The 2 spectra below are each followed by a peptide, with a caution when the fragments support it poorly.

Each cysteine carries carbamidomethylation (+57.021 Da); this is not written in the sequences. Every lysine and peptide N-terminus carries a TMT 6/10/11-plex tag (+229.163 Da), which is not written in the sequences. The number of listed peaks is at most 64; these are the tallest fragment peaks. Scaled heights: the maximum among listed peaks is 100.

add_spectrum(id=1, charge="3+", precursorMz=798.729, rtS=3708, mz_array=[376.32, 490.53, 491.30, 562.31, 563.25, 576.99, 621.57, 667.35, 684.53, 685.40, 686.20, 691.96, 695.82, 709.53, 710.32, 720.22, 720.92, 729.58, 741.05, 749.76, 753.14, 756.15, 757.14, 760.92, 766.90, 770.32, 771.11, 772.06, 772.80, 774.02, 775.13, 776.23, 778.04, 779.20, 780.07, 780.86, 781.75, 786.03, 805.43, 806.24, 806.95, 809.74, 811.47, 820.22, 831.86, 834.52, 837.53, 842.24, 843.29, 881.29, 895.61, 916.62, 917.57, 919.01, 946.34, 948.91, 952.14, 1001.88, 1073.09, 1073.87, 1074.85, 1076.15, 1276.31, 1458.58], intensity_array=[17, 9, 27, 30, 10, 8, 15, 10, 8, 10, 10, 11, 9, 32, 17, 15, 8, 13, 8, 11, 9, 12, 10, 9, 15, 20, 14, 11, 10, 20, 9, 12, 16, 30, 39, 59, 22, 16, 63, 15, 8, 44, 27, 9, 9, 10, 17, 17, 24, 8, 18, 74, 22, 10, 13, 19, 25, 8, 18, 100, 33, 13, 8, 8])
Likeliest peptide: EEPVNTVY[+79.9663]SEVQFADK with an M+1 precursor
Estimated confidence: 80%
Could also be: EEPVNT[+79.9663]VYSEVQFADK with an M+1 precursor, 5%
Precursor neutral mass: 2393.165 Da (M+1 peak)
Assignments (first sequence):
916.62	b13++
709.53	y4
562.31	y3
779.20	b11++
491.30	y2
952.14	b14++
837.53	y5
376.32	y1
621.57	b8++
729.58	b10++
563.25	y3 13C
576.99	y8++
684.53	b4

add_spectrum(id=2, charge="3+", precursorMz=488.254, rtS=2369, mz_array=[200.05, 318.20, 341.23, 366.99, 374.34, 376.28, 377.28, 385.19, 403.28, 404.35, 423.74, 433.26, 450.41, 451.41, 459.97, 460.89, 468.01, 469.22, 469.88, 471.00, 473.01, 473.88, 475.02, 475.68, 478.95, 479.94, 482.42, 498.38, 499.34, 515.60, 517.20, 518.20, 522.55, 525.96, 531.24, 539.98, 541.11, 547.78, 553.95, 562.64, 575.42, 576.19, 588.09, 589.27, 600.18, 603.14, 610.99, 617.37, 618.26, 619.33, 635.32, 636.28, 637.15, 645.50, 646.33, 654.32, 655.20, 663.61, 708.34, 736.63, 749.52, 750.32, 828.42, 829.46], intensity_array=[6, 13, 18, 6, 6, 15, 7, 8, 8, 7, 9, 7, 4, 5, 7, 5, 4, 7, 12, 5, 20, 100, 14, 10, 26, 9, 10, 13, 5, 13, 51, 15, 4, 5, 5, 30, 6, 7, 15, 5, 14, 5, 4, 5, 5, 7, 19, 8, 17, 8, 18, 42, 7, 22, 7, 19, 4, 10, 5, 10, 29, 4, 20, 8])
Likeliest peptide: GDDTPLHLAASH
Estimated confidence: 99%
Modified residues: only the fixed ones
Theoretical neutral mass: 1461.7415 Da
Precursor neutral mass: 1461.740 Da
Assignments:
473.88	y9++
517.20	b3
539.98	b8++
645.50	b11-H2O++
828.42	b6
610.99	b10++
654.32	b11++
635.32	y6
618.26	b4
518.20	b3 13C
575.42	b9++
318.20	y6++
498.38	y5
482.42	prec-H2O+++
829.46	b6 13C
385.19	y4
619.33	b4 13C
499.34	y5 13C

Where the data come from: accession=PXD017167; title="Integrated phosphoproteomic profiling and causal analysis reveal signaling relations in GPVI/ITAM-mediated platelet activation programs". The sample was prepared from Homo sapiens. The study maps phosphorylation signaling events during GPVI/ITAM-mediated stimulation of human platelets using a TMT-based phosphoproteomics workflow with causal inference analysis. Washed platelets from healthy donors were stimulated with the GPVI agonist CRP-XL under two conditions (with or without secondary-mediator inhibitors, both with Integrilin), and the multiplexed samples were enriched for phosphotyrosine peptides and then for phosphopeptides with TiO2. Digestion of the proteins employed trypsin. Fragmentation technique: CID. Low-resolution MS/MS; allow 0.5 m/z on fragment masses.